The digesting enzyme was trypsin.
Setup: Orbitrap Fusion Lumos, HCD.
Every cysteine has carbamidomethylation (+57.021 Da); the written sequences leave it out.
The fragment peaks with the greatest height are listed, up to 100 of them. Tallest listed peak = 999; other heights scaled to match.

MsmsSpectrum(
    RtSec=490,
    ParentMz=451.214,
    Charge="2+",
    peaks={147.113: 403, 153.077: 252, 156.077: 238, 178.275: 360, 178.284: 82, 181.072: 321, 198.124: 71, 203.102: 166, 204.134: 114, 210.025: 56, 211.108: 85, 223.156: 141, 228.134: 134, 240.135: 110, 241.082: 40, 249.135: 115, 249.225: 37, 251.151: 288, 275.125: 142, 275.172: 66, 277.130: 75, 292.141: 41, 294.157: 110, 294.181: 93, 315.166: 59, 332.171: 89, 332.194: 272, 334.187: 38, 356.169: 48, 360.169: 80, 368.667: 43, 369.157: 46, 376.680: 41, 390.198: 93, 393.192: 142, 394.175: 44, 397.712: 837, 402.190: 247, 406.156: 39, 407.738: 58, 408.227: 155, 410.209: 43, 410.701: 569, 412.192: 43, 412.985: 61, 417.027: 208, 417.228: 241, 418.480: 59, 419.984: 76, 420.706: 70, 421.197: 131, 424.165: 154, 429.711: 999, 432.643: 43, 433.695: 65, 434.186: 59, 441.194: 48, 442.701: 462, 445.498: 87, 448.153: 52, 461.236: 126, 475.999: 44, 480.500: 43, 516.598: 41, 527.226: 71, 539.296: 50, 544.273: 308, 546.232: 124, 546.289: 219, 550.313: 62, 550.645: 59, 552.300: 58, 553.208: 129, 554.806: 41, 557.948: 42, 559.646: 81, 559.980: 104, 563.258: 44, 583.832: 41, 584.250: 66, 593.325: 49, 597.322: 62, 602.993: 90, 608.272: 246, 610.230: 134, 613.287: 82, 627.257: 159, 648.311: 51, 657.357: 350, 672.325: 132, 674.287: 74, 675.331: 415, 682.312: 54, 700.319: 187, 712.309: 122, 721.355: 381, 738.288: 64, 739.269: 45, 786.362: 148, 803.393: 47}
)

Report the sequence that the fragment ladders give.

Precursor neutral mass is 900.413 Da (m/z 451.214, charge state 2+).

The y ions, taken from the C-terminus, build up from water plus a proton (19.018):
y1 147.113: +128.095 = K
y2 275.172: +128.059 = Q
y3 332.194: +57.022 = G
y4 461.236: +129.042 = E
y5 608.272: +147.036 = M(+15.99)
y6 721.355: +113.083 = L/I
From the final y ion to the whole peptide (MH+): 180.07 = H with the terminal +43.01

Reading the b ions from the N-terminus, with a proton (1.007) as the start:
b1 181.072: +180.065 = H with the terminal +43.01
b2 294.157: +113.085 = L/I
b3 441.194: +147.037 = M(+15.99)
b? 627.257: +186.063 = a gap consistent with W, or A + D, or E + G
The whole peptide (MH+ - H2O) lies 256.15 above the last b ion, matching a gap consistent with K + Q

The matched sequence, (carb)-HLM(ox)EGQK, has a theoretical mass of 900.412 Da. The mass differences alone cannot distinguish L from I.

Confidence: fairly confident
Identified fragments: 147.11 (y1) | 275.17 (y2) | 332.19 (y3) | 461.24 (y4) | 608.27 (y5) | 721.36 (y6) | 181.07 (b1) | 294.16 (b2) | 441.19 (b3) | 627.26 (b5) | 315.17 (y3-NH3) | 544.27 (y5-CH4SO) | 657.36 (y6-CH4SO) | 563.26 (b5-CH4SO) | 738.29 (b6-NH3) | 369.16 (b6-H2O++) | 153.08 (a1) | 442.70 (p-NH3++)